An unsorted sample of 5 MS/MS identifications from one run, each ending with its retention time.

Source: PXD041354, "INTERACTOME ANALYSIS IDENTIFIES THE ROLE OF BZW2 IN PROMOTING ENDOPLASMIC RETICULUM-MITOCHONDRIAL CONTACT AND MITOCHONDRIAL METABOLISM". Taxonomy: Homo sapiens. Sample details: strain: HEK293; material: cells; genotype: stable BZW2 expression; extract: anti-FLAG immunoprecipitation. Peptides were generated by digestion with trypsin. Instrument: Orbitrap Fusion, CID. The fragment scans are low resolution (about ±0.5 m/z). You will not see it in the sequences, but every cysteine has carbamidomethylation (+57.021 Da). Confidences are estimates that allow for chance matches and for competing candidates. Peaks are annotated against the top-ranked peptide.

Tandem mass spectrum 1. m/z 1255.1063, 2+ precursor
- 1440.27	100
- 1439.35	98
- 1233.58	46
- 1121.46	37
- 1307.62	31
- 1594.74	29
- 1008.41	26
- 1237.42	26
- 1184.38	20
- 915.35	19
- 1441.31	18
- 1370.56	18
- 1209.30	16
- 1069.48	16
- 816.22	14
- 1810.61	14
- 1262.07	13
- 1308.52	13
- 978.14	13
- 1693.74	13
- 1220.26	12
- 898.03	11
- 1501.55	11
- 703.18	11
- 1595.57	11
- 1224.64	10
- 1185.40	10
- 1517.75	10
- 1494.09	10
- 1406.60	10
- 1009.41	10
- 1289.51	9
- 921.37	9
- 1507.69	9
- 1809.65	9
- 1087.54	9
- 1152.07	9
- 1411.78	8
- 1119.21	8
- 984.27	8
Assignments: 703.18 b5, 816.22 b6, 915.35 b7, 921.37 y10, 984.27 b8-H2O, 1008.41 y11, 1009.41 y11 M+1, 1087.54 y22++, 1121.46 y12, 1152.07 y23++, 1184.38 b10-H2O, 1185.40 b10-H2O M+1, 1289.51 b11, 1307.62 y14, 1308.52 y14 M+1, 1370.56 b12-H2O, 1406.60 y15, 1501.55 b13, 1507.69 y16, 1594.74 y17, 1595.57 y17 M+1, 1693.74 y18
Rank 1: (carb)-YEHDDIVSTVSVLSSGTQAVSGSK
Confidence in the match: 85%
Recorded at 74.8 min

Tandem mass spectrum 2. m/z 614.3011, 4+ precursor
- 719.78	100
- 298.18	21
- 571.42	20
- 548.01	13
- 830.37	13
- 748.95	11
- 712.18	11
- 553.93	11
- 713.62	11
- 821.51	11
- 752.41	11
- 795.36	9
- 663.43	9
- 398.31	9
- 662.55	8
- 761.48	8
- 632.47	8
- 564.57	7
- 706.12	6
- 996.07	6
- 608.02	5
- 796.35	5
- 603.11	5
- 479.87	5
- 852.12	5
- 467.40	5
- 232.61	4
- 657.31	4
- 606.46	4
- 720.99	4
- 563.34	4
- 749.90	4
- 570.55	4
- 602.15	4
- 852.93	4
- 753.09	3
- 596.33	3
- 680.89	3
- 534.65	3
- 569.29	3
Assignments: 298.18 y2, 398.31 y7++ or y10+++, 467.40 b7++, 479.87 y8++, 553.93 y14+++ or b13+++, 569.29 y5, 596.33 y10++, 632.47 b10++, 680.89 b11++, 719.78 b18+++, 748.95 b12++, 752.41 y13-H2O++, 761.48 y13++, 795.36 y7, 830.37 b13++ or y14++
Rank 1: R(+10)GDFFYHSENPK(+8)YPEVGDLR(+10)
Confidence in the match: 99%
Recorded at 42.9 min

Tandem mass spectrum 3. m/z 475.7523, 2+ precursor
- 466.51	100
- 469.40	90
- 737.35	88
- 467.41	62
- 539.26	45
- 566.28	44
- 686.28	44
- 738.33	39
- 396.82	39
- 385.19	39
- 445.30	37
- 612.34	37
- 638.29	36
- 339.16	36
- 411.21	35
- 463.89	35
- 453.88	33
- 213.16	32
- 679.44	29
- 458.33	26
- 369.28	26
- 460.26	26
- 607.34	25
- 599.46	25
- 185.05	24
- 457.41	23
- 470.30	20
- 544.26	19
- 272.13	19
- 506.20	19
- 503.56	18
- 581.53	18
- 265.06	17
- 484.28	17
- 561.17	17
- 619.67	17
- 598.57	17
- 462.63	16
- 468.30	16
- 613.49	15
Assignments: 185.05 y1, 369.28 y5++, 445.30 y3, 466.51 precursor-H2O++, 506.20 b5, 737.35 y5, 738.33 y5 M+1
Rank 1: GGVEYLFR(+10)
Confidence in the match: 95%
Recorded at 19.8 min

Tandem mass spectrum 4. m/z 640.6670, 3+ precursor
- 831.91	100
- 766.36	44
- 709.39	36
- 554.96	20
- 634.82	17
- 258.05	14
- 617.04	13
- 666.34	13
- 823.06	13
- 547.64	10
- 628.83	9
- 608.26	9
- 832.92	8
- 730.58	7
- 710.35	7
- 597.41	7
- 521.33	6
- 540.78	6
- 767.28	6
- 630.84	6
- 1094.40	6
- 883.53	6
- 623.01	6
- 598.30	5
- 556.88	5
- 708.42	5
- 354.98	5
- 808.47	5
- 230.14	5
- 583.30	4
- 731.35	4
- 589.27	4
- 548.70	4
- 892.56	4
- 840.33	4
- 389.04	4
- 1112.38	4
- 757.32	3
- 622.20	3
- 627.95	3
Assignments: 230.14 a2, 258.05 b2, 389.04 b3, 521.33 y4, 540.78 y10++, 547.64 b10-H2O++, 554.96 y15+++, 556.88 b10++, 597.41 b11-H2O++, 608.26 y5, 617.04 y16+++, 634.82 precursor-H2O+++, 666.34 y12++, 708.42 b6-NH3, 709.39 y6, 710.35 y6 M+1, 766.36 y14++, 808.47 y7, 823.06 y15-H2O++, 831.91 y15++, 840.33 b7, 883.53 b16++, 1094.40 b10-H2O, 1112.38 b10
Rank 1: AWMAEK(+8)DANSVTSSLR(+10)K(+8)
Confidence in the match: 99%
Recorded at 31.1 min

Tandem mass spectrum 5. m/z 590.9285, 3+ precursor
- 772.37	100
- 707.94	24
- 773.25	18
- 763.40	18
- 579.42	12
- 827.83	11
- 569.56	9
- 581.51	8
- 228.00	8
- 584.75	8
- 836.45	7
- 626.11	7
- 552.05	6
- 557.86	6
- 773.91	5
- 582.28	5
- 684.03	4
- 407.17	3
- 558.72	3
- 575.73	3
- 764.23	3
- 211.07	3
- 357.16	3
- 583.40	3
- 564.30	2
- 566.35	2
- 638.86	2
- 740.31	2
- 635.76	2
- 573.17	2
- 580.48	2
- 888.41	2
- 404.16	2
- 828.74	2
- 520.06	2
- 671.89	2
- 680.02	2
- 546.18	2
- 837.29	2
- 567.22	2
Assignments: 211.07 b2-NH3, 228.00 b2, 357.16 b3, 407.17 y6++, 707.94 y10++, 763.40 y11-H2O++, 772.37 y11++, 827.83 y12-NH3++ or y12-H2O++, 836.45 y12++
Rank 1: VQEYCYDNIHFM(ox)K(+8)
Confidence in the match: 98%
Recorded at 37.3 min